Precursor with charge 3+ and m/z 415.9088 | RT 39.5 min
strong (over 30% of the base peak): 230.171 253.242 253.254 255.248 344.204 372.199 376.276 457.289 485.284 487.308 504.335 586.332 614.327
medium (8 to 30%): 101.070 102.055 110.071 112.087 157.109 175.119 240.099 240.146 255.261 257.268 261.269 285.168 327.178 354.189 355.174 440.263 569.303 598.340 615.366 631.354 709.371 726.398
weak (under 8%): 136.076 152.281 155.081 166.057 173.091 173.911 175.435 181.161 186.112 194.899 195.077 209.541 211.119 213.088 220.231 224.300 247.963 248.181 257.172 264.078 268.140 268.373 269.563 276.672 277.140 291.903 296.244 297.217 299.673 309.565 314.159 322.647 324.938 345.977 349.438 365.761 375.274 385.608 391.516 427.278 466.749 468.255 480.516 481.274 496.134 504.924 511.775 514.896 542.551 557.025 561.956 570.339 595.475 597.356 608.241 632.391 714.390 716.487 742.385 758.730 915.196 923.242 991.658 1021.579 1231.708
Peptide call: RQSLEQQK[+229.1629]
Match confidence: 99%
Elemental formula: C49[13C]4H93N16[15N]O17 | Calculated monoisotopic mass: 1244.7040 Da | Mass error: +0.5 ppm | Share of listed intensity explained: 55% | Backbone bonds with an ion: 6 of 7 | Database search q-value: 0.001 | Observed mass: 1244.705 Da | Order taken from the database: R1-Q2
Explained peaks:
* 101.07 = imm. Q
* 102.06 = imm. E
* 112.09 = imm. R-NH3
* 230.17 = cleaved tag
* 257.17 = a2
* 268.14 = b2-NH3
* 285.17 = b2
* 344.20 = a3
* 354.19 = b3-H2O
* 355.17 = b3-NH3
* 372.20 = b3
* 376.28 = y1
* 457.29 = a4
* 468.26 = b4-NH3
* 485.28 = b4
* 487.31 = y2-NH3
* 504.34 = y2
* 586.33 = a5
* 614.33 = b5
* 615.37 = y3-NH3
* 632.39 = y3
* 714.39 = a6
* 742.39 = b6

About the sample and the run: Sample from Mytilus galloprovincialis. The sample: material: oocytes; multiplexed conditions: seawater control, DMSO 1.5 M, ethylene glycol 1.5 M, each cryoprotectant with flash freezing or monitored slow freezing; fraction: 1. Digestion protease: trypsin. Acquisition instrument: LTQ Orbitrap Elite.